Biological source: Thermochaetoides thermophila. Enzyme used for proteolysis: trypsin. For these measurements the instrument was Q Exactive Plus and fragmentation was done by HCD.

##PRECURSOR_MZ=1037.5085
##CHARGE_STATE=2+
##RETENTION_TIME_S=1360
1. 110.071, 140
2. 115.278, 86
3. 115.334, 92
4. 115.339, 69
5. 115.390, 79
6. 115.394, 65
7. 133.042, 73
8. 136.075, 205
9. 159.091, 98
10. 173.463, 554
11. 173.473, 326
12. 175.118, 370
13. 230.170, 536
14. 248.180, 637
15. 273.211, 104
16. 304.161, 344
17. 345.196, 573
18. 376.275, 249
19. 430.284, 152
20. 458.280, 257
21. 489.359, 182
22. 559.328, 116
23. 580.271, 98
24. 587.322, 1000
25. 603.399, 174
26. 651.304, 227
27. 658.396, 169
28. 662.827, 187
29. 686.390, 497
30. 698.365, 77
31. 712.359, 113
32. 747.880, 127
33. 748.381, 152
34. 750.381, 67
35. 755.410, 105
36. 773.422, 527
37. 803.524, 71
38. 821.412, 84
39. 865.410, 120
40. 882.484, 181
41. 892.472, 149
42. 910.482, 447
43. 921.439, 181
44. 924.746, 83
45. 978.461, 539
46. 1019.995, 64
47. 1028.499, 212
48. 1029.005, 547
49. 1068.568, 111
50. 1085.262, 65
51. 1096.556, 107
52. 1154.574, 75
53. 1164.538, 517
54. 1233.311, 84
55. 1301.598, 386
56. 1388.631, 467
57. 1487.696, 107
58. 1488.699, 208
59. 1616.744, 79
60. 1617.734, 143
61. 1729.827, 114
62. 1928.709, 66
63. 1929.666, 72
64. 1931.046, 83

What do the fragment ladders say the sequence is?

Precursor m/z 1037.5085 at 2+ works out to 2073.002 Da neutral mass.

Reading the y ions from the C-terminus, with water plus a proton (19.018) as the start:
y1 175.118: +156.100 = R
y2 304.161: +129.043 = E
y4 580.271: +276.110 = a mass that would fit E + F
y5 651.304: +71.033 = A
y6 750.381: +99.077 = V
y8 921.439: +171.058 = a mass that would fit G + N
y9 978.461: +57.022 = G
y10 1164.538: +186.077 = W
y11 1301.598: +137.060 = H
y12 1388.631: +87.033 = S
y13 1487.696: +99.065 = V
y14 1616.744: +129.048 = E
y15 1729.827: +113.083 = L/I
The gap from the last y ion to the whole peptide (MH+) is 344.18, which corresponds to D with the terminal +229.16

b series read N-terminus first; origin at a proton (1.007):
b1 345.196: +344.189 = D with the terminal +229.16
b2 458.280: +113.084 = L/I
b3 587.322: +129.042 = E
b4 686.390: +99.068 = V
b5 773.422: +87.032 = S
b6 910.482: +137.060 = H
b7 1096.556: +186.074 = W

Combined: [TMT6plex]-DLEVSHWG(171.058 Da)VA(276.110 Da)ER. These steps give only the mass of each gap. Mass does not tell L from I, so L stands for either.

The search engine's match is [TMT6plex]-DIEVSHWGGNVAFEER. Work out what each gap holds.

GN weighs 171.064, for the gap of 171.058.
FE weighs 276.111, for the gap of 276.110.
Peptide mass: 2073.012 Da (calculated).

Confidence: confident, 99%
What each peak is:
- 587.32: b3
- 345.20: b1
- 1029.01: parent-NH3²⁺
- 978.46: y9
- 230.17: cleaved tag
- 773.42: b5
- 1164.54: y10
- 686.39: b4
- 1388.63: y12
- 910.48: b6
- 1301.60: y11
- 175.12: y1
- 304.16: y2
- 458.28: b2
- 651.30: y5
- 1028.50: parent-H2O²⁺
- 662.83: b10²⁺
- 882.48: a6
- 921.44: y8
- 658.40: a4
- 430.28: a2
- 748.38: b12²⁺ iso1
- 892.47: b6-H2O
- 1617.73: y14 iso1
- 110.07: imm. H
- 747.88: b12²⁺
- 865.41: y15²⁺
- 559.33: a3
- 1729.83: y15
- 712.36: b11²⁺
- 1068.57: a7
- 1096.56: b7
- 1487.70: y13
- 755.41: b5-H2O
- 159.09: imm. W
- 580.27: y4
- 821.41: b13²⁺
- 1616.74: y14
- 750.38: y6